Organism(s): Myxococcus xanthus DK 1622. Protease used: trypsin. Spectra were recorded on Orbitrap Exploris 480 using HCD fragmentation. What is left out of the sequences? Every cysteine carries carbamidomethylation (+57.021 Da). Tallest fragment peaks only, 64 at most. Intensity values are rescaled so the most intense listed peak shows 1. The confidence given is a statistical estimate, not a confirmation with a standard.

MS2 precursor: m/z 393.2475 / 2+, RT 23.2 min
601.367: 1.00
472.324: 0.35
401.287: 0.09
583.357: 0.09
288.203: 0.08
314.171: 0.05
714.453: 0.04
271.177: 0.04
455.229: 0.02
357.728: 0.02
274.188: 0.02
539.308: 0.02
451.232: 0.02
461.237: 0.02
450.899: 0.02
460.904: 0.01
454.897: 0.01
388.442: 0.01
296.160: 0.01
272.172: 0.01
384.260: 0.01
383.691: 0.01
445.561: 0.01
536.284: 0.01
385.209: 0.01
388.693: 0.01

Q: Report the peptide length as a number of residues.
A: A total of 7 residues.

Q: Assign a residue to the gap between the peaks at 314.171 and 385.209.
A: Measured gap 71.038 versus residue mass 71.037: a match to alanine (A).

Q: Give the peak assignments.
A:
y2 +LR 288.203
y3 +L 401.287
y4 +A 472.324
y5 +E 601.367
y6 +L 714.453
y6(2+) 357.728
b3 +ALE 314.171
b4 +A 385.209
y2-NH3 271.177
y3-NH3 384.260
y5-H2O 583.357
b3-H2O 296.160

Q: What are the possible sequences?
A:
* ALEALLR (probable)
* ALEAILR (unlikely)
These differ only by I and L, which have the same mass.

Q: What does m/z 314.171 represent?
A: Identity of m/z 314.171: b3 - the first 3 residues (ALE), charge 1+.

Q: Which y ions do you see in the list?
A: y2, y3, y4, y5 and y6.